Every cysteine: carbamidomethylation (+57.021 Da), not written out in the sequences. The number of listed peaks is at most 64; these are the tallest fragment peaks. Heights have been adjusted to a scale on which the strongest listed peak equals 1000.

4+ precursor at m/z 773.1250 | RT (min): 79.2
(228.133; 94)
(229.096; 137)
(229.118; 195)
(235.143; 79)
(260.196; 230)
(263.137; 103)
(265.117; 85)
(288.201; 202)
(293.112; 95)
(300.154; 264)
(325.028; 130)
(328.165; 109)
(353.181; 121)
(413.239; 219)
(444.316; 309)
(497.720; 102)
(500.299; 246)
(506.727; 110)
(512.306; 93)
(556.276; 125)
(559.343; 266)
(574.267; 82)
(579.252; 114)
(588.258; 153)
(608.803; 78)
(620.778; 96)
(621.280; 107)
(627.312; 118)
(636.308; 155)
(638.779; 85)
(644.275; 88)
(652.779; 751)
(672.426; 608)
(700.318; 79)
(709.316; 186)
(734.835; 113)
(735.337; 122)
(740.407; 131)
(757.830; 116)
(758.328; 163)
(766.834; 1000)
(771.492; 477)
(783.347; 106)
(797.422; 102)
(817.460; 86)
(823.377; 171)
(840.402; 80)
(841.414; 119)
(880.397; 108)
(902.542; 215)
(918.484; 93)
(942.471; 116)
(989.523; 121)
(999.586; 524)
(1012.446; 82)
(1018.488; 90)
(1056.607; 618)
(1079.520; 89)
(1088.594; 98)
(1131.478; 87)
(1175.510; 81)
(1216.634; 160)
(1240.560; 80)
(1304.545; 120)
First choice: TGDKPHM[+15.9949]QTYEIDLNNCGPMVLDALIK - 99%
Elemental formula: C132H213N35O44S3; Calculated mass: 3088.4668 Da; Observed mass: 3088.471 Da
Peak identities: internal-LN at 228.133 | internal-ID at 229.118 | y2+ at 260.196 | internal-TY at 265.117 | internal-YE at 293.112 | internal-LDA at 300.154 | internal-PMV at 328.165 | internal-LDAL at 413.239 | y4+ at 444.316 | b9-H2O++ at 497.720 | y9++ at 500.299 | b9++ at 506.727 | internal-PMVLD at 556.276 | y5+ at 559.343 | b10-H2O++ at 579.252 | b10++ at 588.258 | internal-PMVLDA at 627.312 | b6+ at 636.308 | b11++ at 652.779 | y6+ at 672.426 | b12-H2O++ at 700.318 | b12++ at 709.316 | b13-H2O++ at 757.830 | b13-NH3++ at 758.328 | b13++ at 766.834 | y7+ at 771.492 | b7+ at 783.347 | b14++ at 823.377 | b15++ at 880.397 | y8+ at 902.542 | y9+ at 999.586 | b9+ at 1012.446 | y10+ at 1056.607 | b10+ at 1175.510 | y11+ at 1216.634 | b11-CH4SO+ at 1240.560 | b11+ at 1304.545

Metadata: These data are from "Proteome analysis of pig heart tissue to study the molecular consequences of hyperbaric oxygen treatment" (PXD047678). Taxon: Sus scrofa domesticus. The study asks whether oxygen availability controls OXPHOS enzyme assembly and activity in subsarcolemmal and interfibrillar cardiac mitochondria. Piglets were ventilated under normobaric (control) or hyperbaric hyperoxic (HBO) conditions for 240 min. This dataset is a full tissue proteome of heart tissue, split into a Triton-insoluble myofilament pellet and a soluble supernatant, used to check for general tissue remodeling. Recorded for this sample: material: heart tissue (left ventricle); treatment: control (normobaric ventilation); extract: Triton X-100 insoluble pellet (myofilaments). The protease used was trypsin. Recorded with HCD fragmentation (instrument: Q Exactive).